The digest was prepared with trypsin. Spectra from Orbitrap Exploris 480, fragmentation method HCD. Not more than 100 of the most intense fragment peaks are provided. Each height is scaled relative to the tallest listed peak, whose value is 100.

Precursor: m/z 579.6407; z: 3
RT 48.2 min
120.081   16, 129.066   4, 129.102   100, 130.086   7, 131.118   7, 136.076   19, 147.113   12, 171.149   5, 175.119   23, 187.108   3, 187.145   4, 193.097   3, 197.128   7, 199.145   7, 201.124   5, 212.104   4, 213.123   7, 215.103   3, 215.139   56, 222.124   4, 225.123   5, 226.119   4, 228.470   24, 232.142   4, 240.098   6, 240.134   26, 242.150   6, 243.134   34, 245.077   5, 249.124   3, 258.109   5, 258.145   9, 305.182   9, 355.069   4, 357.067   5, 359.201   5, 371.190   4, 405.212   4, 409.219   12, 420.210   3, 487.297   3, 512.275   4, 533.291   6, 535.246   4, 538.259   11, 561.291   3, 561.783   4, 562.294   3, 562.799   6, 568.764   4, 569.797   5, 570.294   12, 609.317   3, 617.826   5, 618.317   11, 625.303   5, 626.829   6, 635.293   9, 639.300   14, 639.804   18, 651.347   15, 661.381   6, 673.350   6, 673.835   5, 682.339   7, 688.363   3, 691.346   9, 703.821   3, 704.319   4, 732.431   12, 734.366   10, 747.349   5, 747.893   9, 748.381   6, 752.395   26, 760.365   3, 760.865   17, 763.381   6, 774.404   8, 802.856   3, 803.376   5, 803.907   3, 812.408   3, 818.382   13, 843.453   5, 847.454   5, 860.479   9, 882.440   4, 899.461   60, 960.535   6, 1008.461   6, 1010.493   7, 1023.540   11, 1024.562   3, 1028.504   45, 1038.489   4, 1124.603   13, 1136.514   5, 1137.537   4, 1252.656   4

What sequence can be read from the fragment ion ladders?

The precursor sits at m/z 579.6407 with charge 3+, so the neutral mass is 1735.900 Da.

y series, C-terminal residue first, counted from water plus a proton (19.018):
y1 147.113: +128.095 = K
y3 305.182: +158.069 = tentatively A + S, or G + T, order unknown
y4 420.210: +115.028 = D
y5 533.291: +113.081 = L/I
y6 661.381: +128.090 = K
y7 732.431: +71.050 = A
y8 860.479: +128.048 = Q
y9 1023.540: +163.061 = Y
y10 1124.603: +101.063 = T
y11 1252.656: +128.053 = Q
From the last y ion to the whole peptide (MH+): 484.25 = an open gap

From these steps alone: <gap 484.25>QTYQAKLD<gap 158.069>K. L = Leu or Ile.

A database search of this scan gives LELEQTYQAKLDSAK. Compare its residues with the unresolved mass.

484.25 Da is LELE, whose residues add up to 484.253.
158.069 Da is SA, whose residues add up to 158.069.
The peptide's calculated mass is 1735.899 Da.

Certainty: 0.99
Peak labels:
ion	m/z
y(1)-H2O	129.10
y(1)-NH3	130.09
imm Y	136.08
y(1)	147.11
y(2)-NH3	201.12
a(2)	215.14
b(2)-H2O	225.12
b(2)	243.13
y(5)-H2O^2	258.15
y(3)	305.18
internal LEQ	371.19
y(4)	420.21
y(9)^2	512.28
y(5)	533.29
y(10)^2	562.80
y(11)-H2O^2	617.83
y(11)-NH3^2	618.32
y(11)^2	626.83
y(6)	661.38
y(12)-H2O^2	682.34
y(12)^2	691.35
y(7)	732.43
y(13)^2	747.89
y(14)-NH3^2	803.91
y(14)^2	812.41
y(8)-NH3	843.45
y(8)	860.48
y(9)	1023.54
y(10)	1124.60
y(11)	1252.66
Further peaks fit a co-eluting peptide: KEFTLEFSR, charge 2, m/z 578.80; its peaks: y(1) 175.12, b(3) 405.21, y(3) 409.22, y(4) 538.26, y(5) 651.35, b(6) 748.38, y(6) 752.40, y(7) 899.46, y(8) 1028.50